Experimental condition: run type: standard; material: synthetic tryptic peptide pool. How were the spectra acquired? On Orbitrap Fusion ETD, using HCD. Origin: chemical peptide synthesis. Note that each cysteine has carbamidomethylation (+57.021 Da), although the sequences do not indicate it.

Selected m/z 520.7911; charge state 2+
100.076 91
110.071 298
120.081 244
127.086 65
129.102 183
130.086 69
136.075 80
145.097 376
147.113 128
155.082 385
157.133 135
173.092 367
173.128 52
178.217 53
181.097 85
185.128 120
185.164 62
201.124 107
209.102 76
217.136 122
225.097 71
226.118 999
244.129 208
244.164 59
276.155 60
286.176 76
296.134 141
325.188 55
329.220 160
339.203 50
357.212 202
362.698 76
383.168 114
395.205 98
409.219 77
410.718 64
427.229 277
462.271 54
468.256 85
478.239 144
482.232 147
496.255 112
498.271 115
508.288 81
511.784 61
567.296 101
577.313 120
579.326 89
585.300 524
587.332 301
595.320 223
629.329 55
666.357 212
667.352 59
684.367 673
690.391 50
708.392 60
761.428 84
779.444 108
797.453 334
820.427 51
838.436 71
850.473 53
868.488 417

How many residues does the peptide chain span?
It has 11 residues.

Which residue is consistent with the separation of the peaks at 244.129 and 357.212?
Difference 113.083, in line with leucine or isoleucine (L/I) (residue mass 113.084).

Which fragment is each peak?
427.229 y(4), 498.271 y(5) +A, 585.300 y(6) +S, 684.367 y(7) +V, 797.453 y(8) +L, 868.488 y(9) +A, 173.092 b(2) +AT, 244.129 b(3) +A, 357.212 b(4) +L, 838.436 b(9), 185.128 y(2)-H2O, 409.219 y(4)-H2O, 666.357 y(7)-H2O, 779.444 y(8)-H2O, 850.473 y(9)-H2O, 155.082 b(2)-H2O, 226.118 b(3)-H2O, 339.203 b(4)-H2O, 820.427 b(9)-H2O, 410.718 b(9)-H2O++, 145.097 a(2), 329.220 a(4), 511.784 precursor-H2O++, 173.128 internal SL-CO, 201.124 internal SL, 209.102 internal AH, 225.097 internal HS, 286.176 internal TAL, 296.134 internal SAH, 383.168 internal SAHS, 395.205 internal VSAH, 110.071 imm H, 667.352 y(7)-H2O 13C

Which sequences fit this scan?
ATALVSAHSLA, probability 0.99

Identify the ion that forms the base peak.
It is b(3)-H2O at m/z 226.118: the first 3 residues (ATA), charge 1+ after loss of water.